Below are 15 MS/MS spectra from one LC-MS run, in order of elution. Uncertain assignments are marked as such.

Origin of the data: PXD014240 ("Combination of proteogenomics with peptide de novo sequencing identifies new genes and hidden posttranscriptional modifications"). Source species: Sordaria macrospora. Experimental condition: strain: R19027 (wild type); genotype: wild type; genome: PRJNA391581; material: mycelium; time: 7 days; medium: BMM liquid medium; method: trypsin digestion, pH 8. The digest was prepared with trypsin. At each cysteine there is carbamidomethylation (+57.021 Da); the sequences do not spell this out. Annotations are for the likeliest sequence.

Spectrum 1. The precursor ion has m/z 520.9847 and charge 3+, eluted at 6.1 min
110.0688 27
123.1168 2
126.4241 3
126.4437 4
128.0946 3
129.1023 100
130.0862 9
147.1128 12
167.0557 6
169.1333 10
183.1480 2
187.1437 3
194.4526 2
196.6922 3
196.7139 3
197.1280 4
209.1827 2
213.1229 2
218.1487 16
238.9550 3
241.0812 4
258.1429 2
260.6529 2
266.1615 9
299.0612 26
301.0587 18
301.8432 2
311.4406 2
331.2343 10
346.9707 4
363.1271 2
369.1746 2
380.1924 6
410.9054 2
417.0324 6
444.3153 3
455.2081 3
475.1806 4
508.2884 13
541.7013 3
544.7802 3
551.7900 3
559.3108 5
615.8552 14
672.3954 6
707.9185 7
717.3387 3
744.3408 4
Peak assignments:
  110.0688 Imm-H
  129.1023 y1-H2O
  130.0862 y1-NH3
  147.1128 y1
  218.1487 y2
  331.2343 y3
  444.3153 y4
  559.3108 b9^2+
  615.8552 b10^2+
  672.3954 b11^2+
  707.9185 b12^2+
Sequence: LRREEAKPHILAK, 90%
Protein: 2-methylcitrate dehydratase (SMACR_01359, A0A8S8ZW27); Taxon: Sordaria macrospora; Measured neutral mass: 1559.932 Da; Order not shown by the fragments: L1-H9

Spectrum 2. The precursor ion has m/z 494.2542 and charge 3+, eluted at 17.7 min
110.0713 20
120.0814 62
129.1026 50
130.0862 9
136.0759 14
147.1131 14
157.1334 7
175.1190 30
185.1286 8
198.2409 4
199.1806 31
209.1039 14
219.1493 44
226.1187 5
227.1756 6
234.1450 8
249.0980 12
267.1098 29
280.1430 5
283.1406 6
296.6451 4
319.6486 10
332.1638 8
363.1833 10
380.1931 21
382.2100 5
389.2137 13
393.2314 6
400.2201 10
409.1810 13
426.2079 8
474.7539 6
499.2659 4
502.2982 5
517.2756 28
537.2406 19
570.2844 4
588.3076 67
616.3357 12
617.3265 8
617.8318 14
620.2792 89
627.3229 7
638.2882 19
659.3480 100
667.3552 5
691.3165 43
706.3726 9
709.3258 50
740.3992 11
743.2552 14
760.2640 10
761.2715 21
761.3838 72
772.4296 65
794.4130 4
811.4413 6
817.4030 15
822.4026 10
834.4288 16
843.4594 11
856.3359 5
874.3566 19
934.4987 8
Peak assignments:
  110.0713 Imm-H
  157.1334 int AL-CO
  175.1190 y1
  185.1286 int AL
  209.1039 b2
  280.1430 b3
  319.6486 b6^2+
  389.2137 y3
  409.1810 b4
  499.2659 y4-H2O
  517.2756 y4
  537.2406 b5
  588.3076 y5
  620.2792 b6-H2O
  638.2882 b6
  659.3480 y6
  691.3165 b7-H2O
  709.3258 b7
  772.4296 y7
  794.4130 a8
  822.4026 b8
  843.4594 y8
Sequence: HAAEQTALAAQVDR, 99%
Protein: MEK2 (mek2, A0A8S8ZHY0); Taxon: Sordaria macrospora; Measured neutral mass: 1479.741 Da; Order not shown by the fragments: H1-A2, V12-D13

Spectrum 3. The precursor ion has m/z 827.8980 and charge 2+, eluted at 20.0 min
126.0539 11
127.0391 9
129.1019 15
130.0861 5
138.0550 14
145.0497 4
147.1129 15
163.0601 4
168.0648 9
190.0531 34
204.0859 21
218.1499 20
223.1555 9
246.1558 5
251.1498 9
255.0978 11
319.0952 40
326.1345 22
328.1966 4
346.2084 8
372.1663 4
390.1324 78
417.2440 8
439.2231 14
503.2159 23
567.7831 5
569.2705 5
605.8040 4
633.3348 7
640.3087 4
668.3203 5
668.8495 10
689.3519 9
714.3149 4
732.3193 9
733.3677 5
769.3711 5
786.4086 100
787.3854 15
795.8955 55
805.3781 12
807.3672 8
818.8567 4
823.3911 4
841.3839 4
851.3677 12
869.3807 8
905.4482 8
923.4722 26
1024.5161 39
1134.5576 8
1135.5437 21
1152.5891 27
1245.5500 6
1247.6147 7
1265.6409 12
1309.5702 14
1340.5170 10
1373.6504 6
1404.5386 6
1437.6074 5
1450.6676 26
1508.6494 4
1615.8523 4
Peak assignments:
  129.1019 y1-H2O
  130.0861 y1-NH3
  147.1129 y1
  190.0531 b1
  218.1499 y2
  255.0978 b2-CH4SO
  319.0952 b2
  326.1345 b3-CH4SO
  328.1966 y3-H2O
  346.2084 y3
  390.1324 b3
  417.2440 y4
  503.2159 b4
  567.7831 y11-H2O^2+
  569.2705 int PSNAAQ
  633.3348 y12^2+
  668.3203 b6-CH4SO
  668.8495 y13^2+
  689.3519 y7
  714.3149 b6-H2O
  732.3193 b6
  733.3677 y14^2+
  786.4086 y8
  795.8955 prec-CH4SO^2+
  805.3781 b7-CH4SO
  841.3839 a7
  851.3677 b7-H2O
  869.3807 b7
  905.4482 y9-H2O
  923.4722 y9
  1024.5161 y10
  1134.5576 y11-H2O
  1135.5437 y11-NH3
  1309.5702 b12
  1373.6504 b13-CH4SO
Sequence: (ac)-M(ox)EAIQTHPSNAAQAK, 99%
Protein: TATA-box-binding protein (SMACR_03405, A0A8S8ZVG2); Taxon: Sordaria macrospora; Measured neutral mass: 1653.781 Da; Order not shown by the fragments: S9-A11

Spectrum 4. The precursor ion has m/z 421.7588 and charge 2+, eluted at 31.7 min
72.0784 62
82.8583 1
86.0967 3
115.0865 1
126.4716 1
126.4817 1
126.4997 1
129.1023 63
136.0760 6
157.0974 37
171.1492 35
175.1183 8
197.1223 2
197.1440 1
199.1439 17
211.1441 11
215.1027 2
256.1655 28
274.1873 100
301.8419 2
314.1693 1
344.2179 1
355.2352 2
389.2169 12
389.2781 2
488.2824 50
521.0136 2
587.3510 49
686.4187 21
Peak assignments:
  129.1023 a2
  157.0974 b2
  171.1492 int VV-CO
  175.1183 y1
  199.1439 int VV
  215.1027 int VD
  256.1655 b3
  274.1873 y2
  314.1693 int VVD
  355.2352 b4
  389.2169 y3
  488.2824 y4
  587.3510 y5
  686.4187 y6
Sequence: GVVVVDVR, 99%
Protein: Peroxin 22-like protein (SMACR_07788, A0A8S8ZNP8); Taxon: Sordaria macrospora; Measured neutral mass: 841.503 Da; Order not shown by the fragments: G1-V2

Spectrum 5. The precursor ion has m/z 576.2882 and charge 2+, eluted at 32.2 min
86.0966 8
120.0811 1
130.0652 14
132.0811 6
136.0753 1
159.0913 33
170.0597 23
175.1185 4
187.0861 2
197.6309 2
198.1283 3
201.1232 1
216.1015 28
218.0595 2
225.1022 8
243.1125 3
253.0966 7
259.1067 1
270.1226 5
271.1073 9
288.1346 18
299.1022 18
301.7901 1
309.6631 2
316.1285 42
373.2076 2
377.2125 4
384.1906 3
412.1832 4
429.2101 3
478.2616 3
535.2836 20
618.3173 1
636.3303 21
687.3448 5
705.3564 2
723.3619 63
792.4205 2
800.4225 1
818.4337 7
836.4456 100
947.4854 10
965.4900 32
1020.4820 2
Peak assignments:
  86.0966 Imm-L/I
  120.0811 Imm-F
  159.0913 Imm-W
  201.1232 int SL
  288.1346 a2
  316.1285 b2
  818.4337 y7-H2O
  836.4456 y7
  947.4854 y8-H2O
  965.4900 y8
Sequence: WEDQVSLFK, 75%
Measured neutral mass: 1150.562 Da

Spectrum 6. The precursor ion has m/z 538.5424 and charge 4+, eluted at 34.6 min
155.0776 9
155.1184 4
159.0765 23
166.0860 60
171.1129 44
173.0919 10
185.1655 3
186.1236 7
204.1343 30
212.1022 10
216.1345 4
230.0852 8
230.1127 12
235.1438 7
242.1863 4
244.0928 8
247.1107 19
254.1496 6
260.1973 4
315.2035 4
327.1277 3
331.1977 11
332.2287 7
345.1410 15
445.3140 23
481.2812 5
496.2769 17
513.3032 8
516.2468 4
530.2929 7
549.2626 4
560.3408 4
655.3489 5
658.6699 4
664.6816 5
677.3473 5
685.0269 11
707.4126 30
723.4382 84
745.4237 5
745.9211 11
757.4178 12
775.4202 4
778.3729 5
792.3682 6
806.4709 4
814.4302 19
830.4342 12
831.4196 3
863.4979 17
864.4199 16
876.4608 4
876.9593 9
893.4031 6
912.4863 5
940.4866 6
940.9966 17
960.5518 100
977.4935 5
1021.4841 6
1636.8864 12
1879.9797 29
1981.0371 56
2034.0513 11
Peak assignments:
  159.0765 int TG
  171.1129 b2
  173.0919 int AT
  186.1236 y2-H2O
  204.1343 y2
  212.1022 int ATG-H2O
  216.1345 int SK
  230.1127 int ATG
  242.1863 int LK
  244.0928 int GAD
  254.1496 b3-H2O
  315.2035 y3-NH3
  332.2287 y3
  345.1410 int TGAD
  445.3140 y4
  516.2468 int PGVFD
  560.3408 y5
  707.4126 y6
  745.4237 y14^2+
  806.4709 y7
  863.4979 y8
  876.4608 y16^2+
  940.4866 y18^2+
  960.5518 y9
  1636.8864 y15
  1879.9797 y18
  1981.0371 y19
  2034.0513 y20-H2O
Sequence: VATGADFSKADKPGVFDLKGK, 99%
Protein: ACB domain-containing protein (SMACR_01001, A0A8S8ZKQ8); Taxon: Sordaria macrospora; Measured neutral mass: 2150.140 Da; Order not shown by the fragments: V1-A2, G4-A5, S8-K12, G20-K21

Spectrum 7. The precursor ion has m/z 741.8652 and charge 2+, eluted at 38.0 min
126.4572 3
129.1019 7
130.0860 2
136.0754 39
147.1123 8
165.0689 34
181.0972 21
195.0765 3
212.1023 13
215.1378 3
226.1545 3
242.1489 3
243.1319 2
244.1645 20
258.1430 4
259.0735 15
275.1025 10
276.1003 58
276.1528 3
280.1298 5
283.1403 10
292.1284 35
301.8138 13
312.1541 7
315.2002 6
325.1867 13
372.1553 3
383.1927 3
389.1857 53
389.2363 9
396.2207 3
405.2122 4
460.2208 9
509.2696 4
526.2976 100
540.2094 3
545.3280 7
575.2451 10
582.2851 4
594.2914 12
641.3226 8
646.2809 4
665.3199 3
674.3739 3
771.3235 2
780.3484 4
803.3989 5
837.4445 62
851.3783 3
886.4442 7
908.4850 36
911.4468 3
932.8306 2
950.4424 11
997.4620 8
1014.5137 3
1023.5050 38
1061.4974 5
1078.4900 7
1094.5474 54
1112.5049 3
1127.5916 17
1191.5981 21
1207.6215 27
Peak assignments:
  129.1019 y1-H2O
  130.0860 y1-NH3
  147.1123 y1
  212.1023 b2-CH4SO
  226.1545 y2-H2O
  242.1489 int QL
  244.1645 y2
  259.0735 b2-NH3
  276.1003 b2
  283.1403 int PNA
  312.1541 int PVD
  315.2002 y3
  325.1867 b3-CH4SO
  372.1553 b3-NH3
  383.1927 int DAPV
  389.1857 b3
  396.2207 b4-CH4SO
  460.2208 b4
  509.2696 y5-NH3
  526.2976 y5
  575.2451 b5
  582.2851 b6-CH4SO
  641.3226 y6
  646.2809 b6
  837.4445 y8
  908.4850 y9
  1023.5050 y10
  1094.5474 y11
  1207.6215 y12
Sequence: M(ox)QLADAPVDPNAPK, 99%
Protein: glutamine--tRNA ligase (SMACR_03036, A0A8S8ZTZ8); Taxon: Sordaria macrospora; Measured neutral mass: 1481.716 Da; Order not shown by the fragments: M1-Q2, P7-V8, P10-N11

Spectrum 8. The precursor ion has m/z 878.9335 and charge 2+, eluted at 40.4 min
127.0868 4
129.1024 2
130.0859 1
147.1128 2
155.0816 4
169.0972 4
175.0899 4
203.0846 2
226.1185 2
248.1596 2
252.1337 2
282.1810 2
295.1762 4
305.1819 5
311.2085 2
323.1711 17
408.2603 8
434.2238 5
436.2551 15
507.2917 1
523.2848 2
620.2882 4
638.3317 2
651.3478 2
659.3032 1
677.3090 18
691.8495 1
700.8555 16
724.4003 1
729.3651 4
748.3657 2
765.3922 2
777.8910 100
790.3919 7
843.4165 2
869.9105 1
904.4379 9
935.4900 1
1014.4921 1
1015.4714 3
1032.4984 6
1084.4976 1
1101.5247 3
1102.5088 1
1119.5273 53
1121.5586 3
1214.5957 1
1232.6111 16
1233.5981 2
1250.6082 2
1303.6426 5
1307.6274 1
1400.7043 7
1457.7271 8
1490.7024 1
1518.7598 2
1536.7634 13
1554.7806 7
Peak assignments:
  127.0868 int PG-CO
  129.1024 y1-H2O
  130.0859 y1-NH3
  147.1128 y1
  155.0816 int PG
  169.0972 int PA
  175.0899 a2
  203.0846 b2
  226.1185 int GPA
  248.1596 y2
  252.1337 int PGP
  282.1810 int PAI
  305.1819 y3
  323.1711 int PGPA
  434.2238 y4
  436.2551 int PGPAI
  523.2848 int PGPAIS
  620.2882 y6
  638.3317 b7
  659.3032 y7-H2O
  677.3090 y7
  691.8495 y14-H2O^2+
  700.8555 y14^2+
  729.3651 y15^2+
  777.8910 y16^2+
  790.3919 y8
  843.4165 y17^2+
  904.4379 y9
  1014.4921 y10-H2O
  1015.4714 y10-NH3
  1032.4984 y10
  1101.5247 y11-H2O
  1102.5088 y11-NH3
  1119.5273 y11
  1214.5957 y12-H2O
  1232.6111 y12
  1303.6426 y13
  1400.7043 y14
  1457.7271 y15
  1536.7634 y16-H2O
  1554.7806 y16
Sequence: AMPGPAISQNIGGEEGTK, 99%
Protein: Conidiation-specific protein 6 (SMACR_05208, A0A8S8ZSI3); Taxon: Sordaria macrospora; Measured neutral mass: 1755.852 Da; Order not shown by the fragments: G13-E14

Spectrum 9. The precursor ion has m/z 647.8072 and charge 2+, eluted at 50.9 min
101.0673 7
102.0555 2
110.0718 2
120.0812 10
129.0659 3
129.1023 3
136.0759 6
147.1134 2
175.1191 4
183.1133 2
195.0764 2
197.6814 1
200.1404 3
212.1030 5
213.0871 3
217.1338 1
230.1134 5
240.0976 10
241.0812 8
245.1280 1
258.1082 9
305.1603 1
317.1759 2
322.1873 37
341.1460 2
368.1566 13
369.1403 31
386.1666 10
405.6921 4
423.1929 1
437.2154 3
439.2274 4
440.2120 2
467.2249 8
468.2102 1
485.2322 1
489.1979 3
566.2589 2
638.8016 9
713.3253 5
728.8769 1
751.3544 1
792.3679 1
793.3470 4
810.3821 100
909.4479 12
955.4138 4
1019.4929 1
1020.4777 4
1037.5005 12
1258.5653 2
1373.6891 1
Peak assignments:
  102.0555 Imm-E
  120.0812 Imm-F
  175.1191 y1
  217.1338 int PF-CO
  230.1134 a2
  240.0976 b2-H2O
  241.0812 b2-NH3
  245.1280 int PF
  258.1082 b2
  305.1603 y2-NH3
  322.1873 y2
  368.1566 b3-H2O
  369.1403 b3-NH3
  386.1666 b3
  405.6921 y6^2+
  437.2154 y3
  467.2249 b4-H2O
  468.2102 b4-NH3
  485.2322 b4
  489.1979 int PFED
  566.2589 y4
  638.8016 prec-H2O^2+
  713.3253 y5
  792.3679 y6-H2O
  793.3470 y6-NH3
  810.3821 y6
  909.4479 y7
  955.4138 b8-H2O
  1019.4929 y8-H2O
  1020.4777 y8-NH3
  1037.5005 y8
Sequence: QEQVPFEDFR, 99%
Protein: isopentenyl-diphosphate Delta-isomerase (SMACR_04800, A0A8S9A3L4); Taxon: Sordaria macrospora; Measured neutral mass: 1293.600 Da; Order not shown by the fragments: Q1-E2

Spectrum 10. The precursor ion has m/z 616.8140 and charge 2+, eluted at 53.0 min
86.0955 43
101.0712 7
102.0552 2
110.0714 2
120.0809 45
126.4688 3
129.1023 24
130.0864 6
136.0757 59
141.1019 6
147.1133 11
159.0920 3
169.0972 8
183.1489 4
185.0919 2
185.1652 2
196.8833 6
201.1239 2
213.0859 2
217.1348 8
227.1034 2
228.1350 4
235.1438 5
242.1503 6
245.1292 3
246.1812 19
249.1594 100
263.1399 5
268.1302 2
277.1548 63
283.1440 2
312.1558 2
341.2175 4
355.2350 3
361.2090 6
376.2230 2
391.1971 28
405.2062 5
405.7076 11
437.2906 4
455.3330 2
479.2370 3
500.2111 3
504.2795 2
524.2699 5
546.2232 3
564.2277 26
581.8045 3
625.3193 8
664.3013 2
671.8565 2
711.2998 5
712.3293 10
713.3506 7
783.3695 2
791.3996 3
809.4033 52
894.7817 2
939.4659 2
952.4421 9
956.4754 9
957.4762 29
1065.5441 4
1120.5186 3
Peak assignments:
  86.0955 Imm-L/I
  120.0809 Imm-F
  129.1023 y1-H2O
  130.0864 y1-NH3
  136.0757 Imm-Y
  147.1133 y1
  185.0919 int PS
  217.1348 int FP-CO
  245.1292 int FP
  246.1812 y2
  249.1594 a2
  277.1548 b2
  361.2090 y3
  405.2062 y7^2+
  524.2699 y4
  564.2277 int PSTYD
  625.3193 y5
  791.3996 y7-H2O
  809.4033 y7
  956.4754 y8
Sequence: LYFPSTYDVK, 99%
Protein: poly(A)-specific ribonuclease (SMACR_01956, A0A8S8ZN87); Taxon: Sordaria macrospora; Measured neutral mass: 1231.613 Da; Order not shown by the fragments: L1-Y2, P4-S5

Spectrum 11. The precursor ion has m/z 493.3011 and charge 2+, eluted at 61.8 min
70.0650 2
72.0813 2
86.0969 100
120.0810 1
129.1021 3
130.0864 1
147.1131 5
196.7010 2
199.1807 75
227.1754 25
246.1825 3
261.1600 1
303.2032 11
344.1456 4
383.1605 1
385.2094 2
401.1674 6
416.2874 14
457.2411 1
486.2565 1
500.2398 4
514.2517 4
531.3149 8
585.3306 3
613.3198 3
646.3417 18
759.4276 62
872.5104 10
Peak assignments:
  72.0813 Imm-V
  86.0969 Imm-L/I
  129.1021 y1-H2O
  130.0864 y1-NH3
  147.1131 y1
  199.1807 a2
  227.1754 b2
  246.1825 y2
  303.2032 y3
  344.1456 int LDD
  385.2094 int DLGV
  401.1674 int DDLG
  416.2874 y4
  531.3149 y5
  646.3417 y6
  759.4276 y7
  872.5104 y8
Sequence: LLLDDLGVK, 99%
Protein: AB hydrolase-1 domain-containing protein (SMACR_07068, A0A8S8ZA59); Taxon: Sordaria macrospora; Measured neutral mass: 984.588 Da; Order not shown by the fragments: none

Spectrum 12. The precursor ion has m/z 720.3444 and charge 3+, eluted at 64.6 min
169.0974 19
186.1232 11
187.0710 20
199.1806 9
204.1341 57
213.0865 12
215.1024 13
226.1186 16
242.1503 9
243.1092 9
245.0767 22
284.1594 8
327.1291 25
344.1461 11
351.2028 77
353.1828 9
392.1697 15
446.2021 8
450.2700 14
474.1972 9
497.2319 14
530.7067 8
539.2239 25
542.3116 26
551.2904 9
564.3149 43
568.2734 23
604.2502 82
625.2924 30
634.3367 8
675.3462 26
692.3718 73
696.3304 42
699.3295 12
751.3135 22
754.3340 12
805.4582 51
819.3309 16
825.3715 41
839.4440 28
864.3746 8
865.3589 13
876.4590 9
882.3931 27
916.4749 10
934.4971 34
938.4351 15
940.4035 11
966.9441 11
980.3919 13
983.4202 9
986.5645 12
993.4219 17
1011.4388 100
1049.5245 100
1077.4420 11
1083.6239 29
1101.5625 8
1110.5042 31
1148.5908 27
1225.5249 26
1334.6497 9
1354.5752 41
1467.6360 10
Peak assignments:
  169.0974 b2
  186.1232 y2-H2O
  187.0710 int EG
  204.1341 y2
  215.1024 int VD
  242.1503 int LQ
  243.1092 int QN
  245.0767 int DE
  344.1461 int EVD
  351.2028 y3
  353.1828 b4
  450.2700 y4
  497.2319 b6
  564.3149 y5
  568.2734 b7
  625.2924 b8
  675.3462 y6-NH3
  692.3718 y6
  696.3304 b9
  805.4582 y7
  825.3715 b10
  864.3746 b11-H2O
  882.3931 b11
  934.4971 y8
  938.4351 y19-H2O^2+
  993.4219 b12-H2O
  1011.4388 b12
  1049.5245 y9
  1110.5042 b13
  1148.5908 y10
  1225.5249 b14
  1334.6497 y12
  1354.5752 b15
Sequence: APPSSGAGAEGEVDELQNVFGK, 95%
Protein: Gelsolin (SMACR_02222, A0A8S8ZRN0); Taxon: Sordaria macrospora; Measured neutral mass: 2158.011 Da; Order not shown by the fragments: A1-P2, P3-S4, S5-G6, G21-K22

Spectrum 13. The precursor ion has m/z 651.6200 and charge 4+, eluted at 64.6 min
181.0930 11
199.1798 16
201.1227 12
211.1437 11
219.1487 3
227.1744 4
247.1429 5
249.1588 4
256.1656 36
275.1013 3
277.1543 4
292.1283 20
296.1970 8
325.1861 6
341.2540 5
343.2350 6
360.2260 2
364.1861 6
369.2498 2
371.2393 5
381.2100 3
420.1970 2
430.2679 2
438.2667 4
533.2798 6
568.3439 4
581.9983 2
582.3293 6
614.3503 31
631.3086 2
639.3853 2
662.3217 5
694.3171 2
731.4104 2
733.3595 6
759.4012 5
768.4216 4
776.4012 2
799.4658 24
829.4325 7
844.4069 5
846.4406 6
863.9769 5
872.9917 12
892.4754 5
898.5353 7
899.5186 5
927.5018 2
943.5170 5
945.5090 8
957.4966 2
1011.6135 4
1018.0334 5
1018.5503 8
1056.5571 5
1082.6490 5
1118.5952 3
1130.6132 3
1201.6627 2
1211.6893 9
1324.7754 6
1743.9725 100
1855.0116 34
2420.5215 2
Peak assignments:
  199.1798 int LI-CO
  201.1227 int IS
  227.1744 int LI
  249.1588 int LY-CO
  256.1656 b3
  277.1543 int LY
  292.1283 int YQ
  341.2540 a4
  343.2350 y3
  364.1861 int SLY
  369.2498 b4
  420.1970 int PANH
  430.2679 y4
  438.2667 b5-H2O
  533.2798 int PANHL
  581.9983 y17^3+
  614.3503 y6
  662.3217 int PANHLE
  731.4104 y14^2+
  799.4658 y8
  863.9769 y17-NH3^2+
  898.5353 y9
  927.5018 y18-H2O^2+
  1011.6135 y10
  1018.0334 y19^2+
  1082.6490 y11
  1211.6893 y12
  1324.7754 y13
  1743.9725 y17
  1855.0116 y18-NH3
Sequence: AALISLYQPANHLEALVGKPSSPVK, 99%
Protein: AMP-dependent synthetase/ligase domain-containing protein (SMACR_06058, A0A8S8ZJX8); Taxon: Sordaria macrospora; Measured neutral mass: 2602.451 Da; Order not shown by the fragments: A1-L3, S5-L6, Y7-Q8, P9-N11, G18-K19, P20-S21, P23-K25

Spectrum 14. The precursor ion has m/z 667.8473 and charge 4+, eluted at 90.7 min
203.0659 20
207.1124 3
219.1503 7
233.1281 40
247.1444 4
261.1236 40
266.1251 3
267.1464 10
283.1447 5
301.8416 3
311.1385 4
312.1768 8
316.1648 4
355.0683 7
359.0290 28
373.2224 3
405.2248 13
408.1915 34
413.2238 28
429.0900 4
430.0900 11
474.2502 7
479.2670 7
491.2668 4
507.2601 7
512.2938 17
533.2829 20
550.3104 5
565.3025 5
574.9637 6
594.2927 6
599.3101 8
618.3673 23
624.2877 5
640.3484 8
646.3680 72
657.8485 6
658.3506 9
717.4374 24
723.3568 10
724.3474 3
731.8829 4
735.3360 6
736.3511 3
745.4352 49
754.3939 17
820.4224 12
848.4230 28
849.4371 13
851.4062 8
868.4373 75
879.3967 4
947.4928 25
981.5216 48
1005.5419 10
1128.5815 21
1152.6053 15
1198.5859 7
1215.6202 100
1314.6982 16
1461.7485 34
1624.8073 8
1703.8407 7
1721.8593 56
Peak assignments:
  203.0659 b2
  207.1124 y3^2+
  219.1503 int FV-CO
  233.1281 int PY-CO
  247.1444 int FV
  261.1236 int PY
  266.1251 int HQ
  283.1447 int YF-CO
  311.1385 int YF
  312.1768 y2
  405.2248 int PGLH
  408.1915 int PYF
  413.2238 y3
  474.2502 b9^2+
  491.2668 y8^2+
  507.2601 int VPYF
  512.2938 y4
  533.2829 int PGLHQ
  594.2927 int PYFVS
  599.3101 y10-H2O^2+
  640.3484 y5
  646.3680 int PGLHQL
  657.8485 y11^2+
  735.3360 b7
  754.3939 y6
  848.4230 b8
  851.4062 y7-NH3
  868.4373 y7
  947.4928 b9
  981.5216 y8
  1128.5815 y9
  1198.5859 y10-NH3
  1215.6202 y10
  1314.6982 y11
  1461.7485 y12
  1624.8073 y13
  1703.8407 y14-H2O
  1721.8593 y14
Sequence: SDPGLHQLVPYFVSFINNQVTHR, 99%
Protein: TBP-associated factor 6 (SMACR_05148, A0A8S8ZQZ1); Taxon: Sordaria macrospora; Measured neutral mass: 2667.360 Da; Order not shown by the fragments: S1-D2, P3-Q7, H22-R23

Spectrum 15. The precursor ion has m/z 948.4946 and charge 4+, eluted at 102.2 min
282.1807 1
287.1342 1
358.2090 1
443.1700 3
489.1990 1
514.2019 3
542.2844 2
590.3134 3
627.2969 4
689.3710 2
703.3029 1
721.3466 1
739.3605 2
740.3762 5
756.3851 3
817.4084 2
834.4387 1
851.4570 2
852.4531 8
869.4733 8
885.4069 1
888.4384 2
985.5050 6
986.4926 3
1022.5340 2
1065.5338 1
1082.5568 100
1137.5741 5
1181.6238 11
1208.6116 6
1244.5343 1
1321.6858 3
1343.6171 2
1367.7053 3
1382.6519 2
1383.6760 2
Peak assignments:
  287.1342 b3
  627.2969 int PTDEAL
  739.3605 b8-NH3
  756.3851 b8
  817.4084 y8
  851.4570 b9-H2O
  852.4531 b9-NH3
  869.4733 b9
  888.4384 y9
  985.5050 y10
  1065.5338 y11-NH3
  1082.5568 y11
  1181.6238 y12
  1367.7053 y14
Sequence: ATNVGAELLPTDEALITQCDVVLSVVPPAQAAATAER, 90%
Protein: 6-phosphogluconate dehydrogenase C-terminal domain-like protein (SMACR_00365, A0A8S8ZJG6); Taxon: Sordaria macrospora; Measured neutral mass: 3789.949 Da; Order not shown by the fragments: A1-N3, V4-L8, P10-L23, S24-V25, Q30-R37